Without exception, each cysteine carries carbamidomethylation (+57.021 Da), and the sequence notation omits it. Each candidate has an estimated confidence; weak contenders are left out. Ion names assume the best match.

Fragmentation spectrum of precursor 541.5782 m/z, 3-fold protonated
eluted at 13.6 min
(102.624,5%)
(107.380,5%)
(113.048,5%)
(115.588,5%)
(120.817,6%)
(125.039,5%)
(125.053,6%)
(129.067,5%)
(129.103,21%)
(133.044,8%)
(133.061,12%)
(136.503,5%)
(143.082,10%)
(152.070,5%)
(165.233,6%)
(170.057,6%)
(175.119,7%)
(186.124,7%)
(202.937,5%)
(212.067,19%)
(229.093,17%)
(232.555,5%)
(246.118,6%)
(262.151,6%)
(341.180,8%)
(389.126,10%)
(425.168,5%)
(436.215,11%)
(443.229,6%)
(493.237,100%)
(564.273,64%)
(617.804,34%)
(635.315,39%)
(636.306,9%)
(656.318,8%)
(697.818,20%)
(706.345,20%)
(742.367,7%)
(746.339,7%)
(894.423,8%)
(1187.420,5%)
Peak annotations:
y1 +R 175.119
y2 +S 262.151
y4 +SS 436.215
y5 +G 493.237
y6 +A 564.273
y7 +A 635.315
y8 +A 706.345
y10 +TS 894.423
y13++ +PDK 617.804
y14++ +C 697.818
b2 +NN 229.093
b3 +C 389.126
b2-NH3 212.067
internal AG 129.067
internal AA 143.082
internal PDK 341.180
Imm-C(cam) 133.044
Best match: NNCPDKTSAAAGSSSR - 99%
PTMs: only the fixed ones
Formula: C61H103N23O27S
Calculated monoisotopic mass: 1621.7114 Da
Mass error: +0.8 ppm
Intensity explained: 71%
Bonds covered: 10 of 15
Protein match: E3 ubiquitin-protein ligase HECTD1 (HECTD1, Q9ULT8)
Position in protein: 1366-1381
Taxon: Homo sapiens
Measured neutral mass: 1621.713 Da
Residues whose order the peaks leave open: P4-K6, T7-S8

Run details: Origin (species): Homo sapiens. Proteins were proteolysed with trypsin. Tandem mass spectra were obtained by HCD.